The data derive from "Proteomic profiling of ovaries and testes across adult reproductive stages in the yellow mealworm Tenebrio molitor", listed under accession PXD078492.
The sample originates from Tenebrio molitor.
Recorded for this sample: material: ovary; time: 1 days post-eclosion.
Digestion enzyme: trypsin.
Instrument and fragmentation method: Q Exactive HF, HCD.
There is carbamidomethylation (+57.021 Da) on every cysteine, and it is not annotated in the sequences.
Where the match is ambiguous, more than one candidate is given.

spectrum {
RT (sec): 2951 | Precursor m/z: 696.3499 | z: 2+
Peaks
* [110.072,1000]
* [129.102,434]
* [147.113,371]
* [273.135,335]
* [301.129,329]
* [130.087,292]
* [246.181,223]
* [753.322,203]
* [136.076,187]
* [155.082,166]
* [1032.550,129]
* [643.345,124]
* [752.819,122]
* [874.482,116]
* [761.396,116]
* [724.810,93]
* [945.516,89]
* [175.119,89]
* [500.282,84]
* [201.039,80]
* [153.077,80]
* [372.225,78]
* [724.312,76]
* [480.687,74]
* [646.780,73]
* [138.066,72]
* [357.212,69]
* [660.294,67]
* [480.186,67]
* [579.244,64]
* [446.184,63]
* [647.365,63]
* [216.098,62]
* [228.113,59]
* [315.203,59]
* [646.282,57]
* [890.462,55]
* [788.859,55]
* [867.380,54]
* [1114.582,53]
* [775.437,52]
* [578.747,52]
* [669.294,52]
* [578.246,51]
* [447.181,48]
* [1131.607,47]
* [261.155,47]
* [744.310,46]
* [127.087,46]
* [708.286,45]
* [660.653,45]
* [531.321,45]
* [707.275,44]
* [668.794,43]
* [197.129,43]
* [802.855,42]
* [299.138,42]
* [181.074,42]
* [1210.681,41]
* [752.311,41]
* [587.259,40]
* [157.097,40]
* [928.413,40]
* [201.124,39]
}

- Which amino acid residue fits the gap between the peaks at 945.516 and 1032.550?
  A residue mass of 87.032, that of serine (S), matches the observed gap of 87.034.

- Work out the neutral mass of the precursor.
  First m/z − 1.00728, then × 2: 1390.685 Da.

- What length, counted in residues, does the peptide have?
  15 residues in total.

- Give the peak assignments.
  147.113 [y_1] | 315.203 [y_3] | 372.225 [y_4] | 500.282 [y_6] | 761.396 [y_8] | 874.482 [y_9] | 945.516 [y_10] | 1032.550 [y_11] | 447.181 [b_5] | 129.102 [y_1-H2O] | 130.087 [y_1-NH3] | 201.124 [y_2-NH3]

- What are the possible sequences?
  GSSQSALNFGAGPAK
How sure: confident
Other possibilities: none in contention

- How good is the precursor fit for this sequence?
  The mass error is +0.8 ppm, as the calculated m/z is 696.3493.

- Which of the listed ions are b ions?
  b5.

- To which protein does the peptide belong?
  phosphoserine transaminase (GEV33_011539, A0A8J6L500), residues 2 to 16.

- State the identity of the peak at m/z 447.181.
  The peak at m/z 447.181 comes from b_5, that is, the first 5 residues (GSSQS), charge 1+.